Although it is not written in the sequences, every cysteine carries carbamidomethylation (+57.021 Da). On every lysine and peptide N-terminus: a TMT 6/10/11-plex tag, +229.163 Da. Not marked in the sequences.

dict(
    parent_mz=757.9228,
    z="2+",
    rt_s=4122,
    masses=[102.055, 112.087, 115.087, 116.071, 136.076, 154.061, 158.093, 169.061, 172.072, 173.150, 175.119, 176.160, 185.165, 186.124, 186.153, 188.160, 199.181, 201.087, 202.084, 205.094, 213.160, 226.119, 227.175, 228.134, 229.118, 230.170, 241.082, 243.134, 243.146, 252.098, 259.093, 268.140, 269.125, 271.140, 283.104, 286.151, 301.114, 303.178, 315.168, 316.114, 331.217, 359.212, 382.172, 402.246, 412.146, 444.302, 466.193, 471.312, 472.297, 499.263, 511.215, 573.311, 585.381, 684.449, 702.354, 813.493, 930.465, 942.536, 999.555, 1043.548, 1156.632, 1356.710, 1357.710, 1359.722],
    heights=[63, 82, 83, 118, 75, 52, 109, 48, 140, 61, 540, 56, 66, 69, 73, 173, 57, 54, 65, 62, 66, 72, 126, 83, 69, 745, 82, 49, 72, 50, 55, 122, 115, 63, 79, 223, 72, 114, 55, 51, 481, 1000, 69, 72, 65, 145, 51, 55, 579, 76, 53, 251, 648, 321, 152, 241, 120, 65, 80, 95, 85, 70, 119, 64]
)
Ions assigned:
- 175.119: y1+
- 303.178: y2+
- 402.246: y3+
- 573.311: y5+
- 702.354: y6+
- 930.465: y8+
- 1043.548: y9+
- 1156.632: y10+
- 359.212: b1+
- 472.297: b2+
- 585.381: b3+
- 684.449: b4+
- 813.493: b5+
- 942.536: b6+
- 999.555: b7+
- 158.093: y1-NH3+
- 286.151: y2-NH3+
- 499.263: y4-NH3+
- 331.217: a1+
- 444.302: a2+
- 172.072: internal-GN
- 185.165: internal-LV-CO
- 199.181: internal-IL-CO
- 213.160: internal-LV
- 227.175: internal-IL
- 228.134: internal-VQ
- 229.118: internal-VE
- 241.082: internal-EE-H2O
- 259.093: internal-EE
- 271.140: internal-GNV
- 283.104: internal-EGN-H2O
- 301.114: internal-EGN
- 316.114: internal-EEG
- 102.055: imm E
- 112.087: imm R-NH3
- 230.170: tag ion
Assignment: EILVEEGNVQR, probability 99%
Mods: only the fixed ones | Error: +0.5 ppm | Cleavages seen: 10 of 10 | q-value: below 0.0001 | From protein: Serine/threonine-protein phosphatase 4 catalytic subunit (Pp4-19C, O76932) | Position in protein: 34-44 | Observed mass: 1513.831 Da | Order not shown by the fragments: none

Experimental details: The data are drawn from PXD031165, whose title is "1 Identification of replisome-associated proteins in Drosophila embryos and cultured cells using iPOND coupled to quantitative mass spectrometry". The sample was sourced from Drosophila melanogaster. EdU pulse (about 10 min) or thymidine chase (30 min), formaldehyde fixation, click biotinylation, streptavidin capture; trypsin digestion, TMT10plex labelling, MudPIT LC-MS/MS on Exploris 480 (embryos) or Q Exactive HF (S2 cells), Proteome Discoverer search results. Protease: trypsin. Ions fragmented via HCD.